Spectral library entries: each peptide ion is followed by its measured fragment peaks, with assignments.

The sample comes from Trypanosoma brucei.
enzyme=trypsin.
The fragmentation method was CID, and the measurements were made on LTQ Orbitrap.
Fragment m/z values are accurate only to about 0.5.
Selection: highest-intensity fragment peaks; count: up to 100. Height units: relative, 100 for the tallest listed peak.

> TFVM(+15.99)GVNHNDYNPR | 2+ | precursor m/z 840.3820
272.20 = 3 <y2>;
386.41 = 3 <y3>;
549.46 = 18 <y4>;
550.49 = 2 <y4 isotope>;
569.40 = 1;
587.44 = 2;
593.53 = 2 <y10++>;
633.50 = 3 <b6-H2O>;
634.97 = 4;
651.62 = 2;
658.38 = 2;
664.55 = 3 <y5>;
667.08 = 7 <y11++>;
676.60 = 1;
684.43 = 4;
685.06 = 2;
716.56 = 10 <y12++>;
765.38 = 1;
778.50 = 6 <y6>;
790.15 = 3 <y13++>;
791.25 = 2;
794.59 = 2;
795.72 = 1;
799.53 = 2;
800.24 = 18;
808.65 = 100;
810.15 = 1;
814.29 = 1;
818.59 = 3;
820.31 = 1;
821.50 = 1;
822.32 = 2;
822.97 = 10;
823.61 = 4;
824.47 = 2;
831.81 = 6;
902.46 = 4 <b8>;
915.58 = 8 <y7>;
1012.46 = 2;
1016.54 = 3 <b9>;
1029.53 = 13 <y8>;
1030.55 = 3 <y8 isotope>;
1067.51 = 3;
1114.44 = 2;
1128.60 = 1;
1131.50 = 13 <b10>;
1132.40 = 2 <b10 isotope>;
1168.62 = 1;
1185.58 = 8 <y10>;
1186.80 = 2;
1268.76 = 1;
1294.58 = 3 <b11>;
1295.60 = 1 <b11 isotope>;
1332.57 = 2 <y11>;
1344.63 = 1;
1408.53 = 7 <b12>;
1409.50 = 1 <b12 isotope>
Match probability: 0.99

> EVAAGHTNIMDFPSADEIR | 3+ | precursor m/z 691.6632
288.19 = 10 <y2>;
394.29 = 37 <y7++>;
467.99 = 16 <y8++>;
468.82 = 10;
498.03 = 10;
498.92 = 10;
504.03 = 8;
512.75 = 11 <b10++>;
514.56 = 7;
525.40 = 7 <y9++>;
529.72 = 10;
532.49 = 9 <y4>;
546.25 = 12;
547.49 = 7;
558.53 = 6;
561.26 = 13;
562.72 = 7;
569.29 = 7;
570.52 = 12 <b11++>;
577.27 = 10;
578.58 = 15;
585.26 = 6 <y5-H2O>;
587.32 = 8;
590.68 = 10 <y10++>;
595.33 = 6;
603.43 = 11 <y5>;
606.69 = 10;
616.34 = 10;
617.65 = 7;
618.94 = 10;
620.57 = 11;
623.08 = 6;
624.42 = 24;
625.72 = 11;
626.94 = 12;
629.65 = 12;
630.56 = 16;
634.66 = 32;
635.27 = 22;
636.39 = 8;
643.82 = 52 <b12++>;
644.55 = 13;
646.54 = 16;
647.37 = 6;
648.68 = 7;
650.83 = 10;
655.14 = 13;
655.93 = 7;
658.22 = 9;
659.09 = 6;
660.51 = 15;
662.27 = 7;
664.88 = 10;
668.83 = 13;
669.82 = 24;
670.93 = 18;
672.91 = 31;
673.71 = 100;
674.66 = 36;
678.96 = 7;
679.66 = 64;
681.16 = 8;
681.90 = 25;
682.68 = 57;
683.70 = 8;
738.90 = 10;
753.57 = 6;
754.48 = 21;
755.32 = 8;
769.43 = 9 <y7-H2O>;
771.09 = 8;
781.17 = 6;
787.48 = 100 <y7>;
788.56 = 27 <y7 isotope>;
801.32 = 7;
806.09 = 8;
810.12 = 7;
828.72 = 17;
852.42 = 9;
862.05 = 7;
875.39 = 25;
893.78 = 13;
914.09 = 8;
922.55 = 9;
923.16 = 15 <y17++>;
923.81 = 10;
934.57 = 9 <y8>;
936.83 = 8;
939.49 = 10;
1006.48 = 6 <b10-H2O>;
1049.53 = 17 <y9>;
1050.47 = 9 <y9 isotope>;
1105.76 = 6;
1121.50 = 34 <b11-H2O>;
1122.63 = 11 <b11-H2O isotope>;
1139.30 = 7;
1235.47 = 6;
1268.40 = 10;
1269.52 = 11;
1286.63 = 28 <b12>
Match probability: 0.99